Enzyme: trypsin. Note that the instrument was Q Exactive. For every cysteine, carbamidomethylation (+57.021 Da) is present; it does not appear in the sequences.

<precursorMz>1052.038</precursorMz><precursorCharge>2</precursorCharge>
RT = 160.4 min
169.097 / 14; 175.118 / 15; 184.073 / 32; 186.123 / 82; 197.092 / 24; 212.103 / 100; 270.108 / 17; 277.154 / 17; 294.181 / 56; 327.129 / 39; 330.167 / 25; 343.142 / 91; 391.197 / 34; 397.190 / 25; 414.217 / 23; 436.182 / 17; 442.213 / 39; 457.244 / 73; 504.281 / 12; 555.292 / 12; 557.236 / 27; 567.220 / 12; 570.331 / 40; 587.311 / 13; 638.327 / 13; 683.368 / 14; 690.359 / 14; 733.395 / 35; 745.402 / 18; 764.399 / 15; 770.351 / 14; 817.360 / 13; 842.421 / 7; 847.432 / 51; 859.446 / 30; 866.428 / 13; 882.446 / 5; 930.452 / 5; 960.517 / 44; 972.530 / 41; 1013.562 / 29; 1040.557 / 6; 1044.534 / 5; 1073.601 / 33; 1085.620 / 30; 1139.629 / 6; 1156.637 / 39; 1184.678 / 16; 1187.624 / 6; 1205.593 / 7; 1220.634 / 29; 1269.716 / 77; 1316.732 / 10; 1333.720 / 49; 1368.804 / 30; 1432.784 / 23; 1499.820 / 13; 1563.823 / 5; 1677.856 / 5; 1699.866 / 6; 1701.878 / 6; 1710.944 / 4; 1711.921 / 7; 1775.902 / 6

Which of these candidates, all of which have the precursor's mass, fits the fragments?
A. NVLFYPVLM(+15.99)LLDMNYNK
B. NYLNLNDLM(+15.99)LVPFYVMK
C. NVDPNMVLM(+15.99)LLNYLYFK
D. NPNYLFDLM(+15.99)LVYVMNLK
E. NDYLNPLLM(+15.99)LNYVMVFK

It is C, NVDPNMVLM(+15.99)LLNYLYFK.

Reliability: 99%
Interpreted peaks:
  294.181 y2+
  457.244 y3+
  570.331 y4+
  733.395 y5+
  847.432 y6+
  960.517 y7+
  1073.601 y8+
  1220.634 y9+
  1333.720 y10+
  1432.784 y11+
  1563.823 y12+
  1677.856 y13+
  770.351 b7+
  277.154 y2-NH3+
  1156.637 y9-CH4SO+
  1269.716 y10-CH4SO+
  197.092 b2-NH3+
  186.123 a2+
  327.129 int DPN
  343.142 int PNM
  391.197 int LNY
  442.213 int PNMV
  504.281 int LLNY
  555.292 int PNMVL